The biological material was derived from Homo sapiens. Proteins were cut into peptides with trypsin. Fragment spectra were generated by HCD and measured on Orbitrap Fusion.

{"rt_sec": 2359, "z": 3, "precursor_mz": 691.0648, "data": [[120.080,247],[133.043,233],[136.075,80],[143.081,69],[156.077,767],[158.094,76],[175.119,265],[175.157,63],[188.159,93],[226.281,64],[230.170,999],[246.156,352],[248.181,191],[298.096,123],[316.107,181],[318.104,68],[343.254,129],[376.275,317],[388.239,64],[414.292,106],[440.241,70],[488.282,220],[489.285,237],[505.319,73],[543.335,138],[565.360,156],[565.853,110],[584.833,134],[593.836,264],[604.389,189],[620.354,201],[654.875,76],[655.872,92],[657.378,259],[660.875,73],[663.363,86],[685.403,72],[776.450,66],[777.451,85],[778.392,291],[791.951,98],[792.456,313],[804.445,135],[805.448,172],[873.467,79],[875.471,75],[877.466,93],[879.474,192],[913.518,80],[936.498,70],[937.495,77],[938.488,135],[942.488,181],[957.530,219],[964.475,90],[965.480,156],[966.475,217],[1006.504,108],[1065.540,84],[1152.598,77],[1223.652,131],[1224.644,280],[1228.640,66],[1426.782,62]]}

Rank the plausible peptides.
[TMT6plex]-GTTPVSK[TMT6plex]PLEDIEAR
Conf.: firm, 99%
Alternative assignments: none found

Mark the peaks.
y1 = 175.119 | y2 = 246.156 | y4 = 488.282 | y8 = 942.488 | y12^2+ = 791.951 | b2 = 388.239 | b3 = 489.285 | b5 = 685.403 | b11^2+ = 792.456 | b13^2+ = 913.518 | y1-17 = 158.094 | cleaved tag = 230.170

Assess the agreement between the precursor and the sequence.
The mass error is 0.0 ppm, as the calculated m/z is 691.0648.

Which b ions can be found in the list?
b2, b3, b5, b11 and b13.

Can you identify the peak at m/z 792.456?
The peak at m/z 792.456 is the ion b11^2+, which here means the first 11 residues (GTTPVSKPLED), charge 2+.

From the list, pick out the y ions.
y1, y2, y4, y8 and y12.